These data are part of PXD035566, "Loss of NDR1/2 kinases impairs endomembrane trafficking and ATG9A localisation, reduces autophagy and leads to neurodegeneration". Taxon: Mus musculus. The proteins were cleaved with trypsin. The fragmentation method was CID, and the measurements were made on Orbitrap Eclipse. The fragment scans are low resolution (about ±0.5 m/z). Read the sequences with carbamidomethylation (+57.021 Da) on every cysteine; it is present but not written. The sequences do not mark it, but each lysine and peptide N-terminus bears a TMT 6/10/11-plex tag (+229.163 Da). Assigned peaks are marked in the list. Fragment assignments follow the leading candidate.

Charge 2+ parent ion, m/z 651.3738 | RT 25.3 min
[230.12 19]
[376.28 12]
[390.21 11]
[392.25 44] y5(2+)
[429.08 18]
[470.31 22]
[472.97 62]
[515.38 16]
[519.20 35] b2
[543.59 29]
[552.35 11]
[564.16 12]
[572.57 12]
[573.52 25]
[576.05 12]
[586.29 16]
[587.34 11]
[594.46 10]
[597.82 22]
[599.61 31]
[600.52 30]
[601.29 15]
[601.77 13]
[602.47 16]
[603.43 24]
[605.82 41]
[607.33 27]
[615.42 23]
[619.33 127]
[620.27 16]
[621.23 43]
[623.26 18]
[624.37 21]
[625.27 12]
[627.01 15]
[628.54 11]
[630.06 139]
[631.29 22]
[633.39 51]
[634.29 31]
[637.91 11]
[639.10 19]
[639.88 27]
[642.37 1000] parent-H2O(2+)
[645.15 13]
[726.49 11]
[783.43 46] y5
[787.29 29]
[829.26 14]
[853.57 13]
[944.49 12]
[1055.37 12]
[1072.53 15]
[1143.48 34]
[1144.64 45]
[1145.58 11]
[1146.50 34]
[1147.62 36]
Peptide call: CEGPRPK
Confidence in the match: strong, 95%
Modified residues: only the fixed ones
Chemical formula: C50[13C]8H98N14[15N]2O15S
Calculated mass: 1300.7327 Da
Precursor error: +0.2 ppm
Intensity explained: 45%
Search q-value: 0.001
Protein match: YLP motif-containing protein 1 (Ylpm1, D3YWX2)
Position in protein: 770-776
Organism: Mus musculus
Observed mass: 1300.733 Da
Order not fixed by the main ion series: C1-E2, G3-K7